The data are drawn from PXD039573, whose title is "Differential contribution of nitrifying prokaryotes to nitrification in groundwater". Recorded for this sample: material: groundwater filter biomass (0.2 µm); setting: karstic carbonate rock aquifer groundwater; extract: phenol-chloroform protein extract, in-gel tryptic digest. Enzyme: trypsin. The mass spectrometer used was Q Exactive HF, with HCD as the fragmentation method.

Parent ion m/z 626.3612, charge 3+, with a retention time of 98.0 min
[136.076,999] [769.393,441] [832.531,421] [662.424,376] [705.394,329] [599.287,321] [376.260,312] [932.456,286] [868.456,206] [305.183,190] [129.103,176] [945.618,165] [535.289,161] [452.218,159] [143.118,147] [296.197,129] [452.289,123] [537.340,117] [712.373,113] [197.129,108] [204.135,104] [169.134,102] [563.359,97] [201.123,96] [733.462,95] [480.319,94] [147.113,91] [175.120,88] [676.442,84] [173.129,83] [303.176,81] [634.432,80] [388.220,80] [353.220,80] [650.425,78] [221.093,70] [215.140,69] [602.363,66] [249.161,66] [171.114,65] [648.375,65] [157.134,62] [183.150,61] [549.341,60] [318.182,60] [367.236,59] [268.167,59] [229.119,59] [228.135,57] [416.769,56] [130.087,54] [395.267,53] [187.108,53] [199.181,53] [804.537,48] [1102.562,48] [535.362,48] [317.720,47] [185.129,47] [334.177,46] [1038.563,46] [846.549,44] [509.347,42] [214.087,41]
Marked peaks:
m/z 136.08: immonium Y
m/z 769.39: y7
m/z 832.53: b9
m/z 662.42: b7
m/z 705.39: y7-CH4SO
m/z 599.29: y5
m/z 932.46: y8
m/z 868.46: y8-CH4SO
m/z 305.18: y3
m/z 129.10: y1-H2O
m/z 945.62: b10
m/z 535.29: y5-CH4SO
m/z 452.22: y4
m/z 143.12: internal LG-CO
m/z 296.20: b3
m/z 452.29: b5
m/z 712.37: y6
m/z 197.13: b2
m/z 204.14: y2
m/z 169.13: a2
m/z 563.36: internal PVVGPI
m/z 147.11: y1
m/z 634.43: a7
m/z 388.22: y4-CH4SO
m/z 353.22: internal PVVG
m/z 221.09: internal YG
m/z 171.11: internal LG
m/z 648.38: y6-CH4SO
m/z 549.34: b6
m/z 318.18: internal GLF
m/z 367.24: internal VGPI
m/z 268.17: internal GPI
m/z 130.09: y1-NH3
m/z 395.27: b4
m/z 187.11: y2-NH3
m/z 804.54: a9
m/z 1102.56: y10
m/z 334.18: internal GLY
m/z 1038.56: y10-CH4SO
Peptide: VPVVGPILGLYGLFM[+15.9949]TGK (prob. 98%)
Modified residues: oxidation on M15 | Formula: C90H145N19O22S | Error: +4.5 ppm